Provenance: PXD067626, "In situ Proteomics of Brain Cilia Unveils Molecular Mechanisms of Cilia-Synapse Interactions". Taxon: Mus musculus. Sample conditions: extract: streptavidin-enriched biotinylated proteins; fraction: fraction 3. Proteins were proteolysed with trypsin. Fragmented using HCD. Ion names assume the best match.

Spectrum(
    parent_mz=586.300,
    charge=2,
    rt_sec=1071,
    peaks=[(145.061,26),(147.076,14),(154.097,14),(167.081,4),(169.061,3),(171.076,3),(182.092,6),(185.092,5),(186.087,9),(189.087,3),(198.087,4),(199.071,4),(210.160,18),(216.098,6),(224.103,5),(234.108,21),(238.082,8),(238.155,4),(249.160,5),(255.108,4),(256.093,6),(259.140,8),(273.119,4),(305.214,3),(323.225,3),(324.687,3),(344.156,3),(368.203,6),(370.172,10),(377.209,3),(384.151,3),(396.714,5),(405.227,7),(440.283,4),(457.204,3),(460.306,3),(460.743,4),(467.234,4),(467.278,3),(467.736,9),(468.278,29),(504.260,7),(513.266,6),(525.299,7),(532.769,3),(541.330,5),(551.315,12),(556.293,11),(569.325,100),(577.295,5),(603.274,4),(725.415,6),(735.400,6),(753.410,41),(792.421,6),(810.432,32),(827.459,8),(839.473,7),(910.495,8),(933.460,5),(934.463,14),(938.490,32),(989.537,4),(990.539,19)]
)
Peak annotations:
y2: 147.076
y3: 234.108
y7: 603.274
b1: 468.278
b2: 569.325
b4: 753.410
b5: 810.432
b6: 938.490
y3-H2O: 216.098
y4-H2O: 344.156
b2-H2O: 551.315
b4-H2O: 735.400
b5-H2O: 792.421
a1: 440.283
a2: 541.330
a4: 725.415
a6: 910.495
p-H2O 2+: 577.295
SG internal: 145.061
PS-H2O internal: 167.081
PS internal: 185.092
GQ internal: 186.087
SGQ-H2O internal: 255.108
SGQ internal: 273.119
PSGQ internal: 370.172
PSGQS internal: 457.204
whole tag: 305.214
Sequence: (tmtpro)-YTPSGQSGA, 0.99
Elemental formula: C44[13C]7H79N11[15N]2O18; Monoisotopic mass: 1170.5842 Da; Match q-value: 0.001; Specificity: one end was not made by the enzyme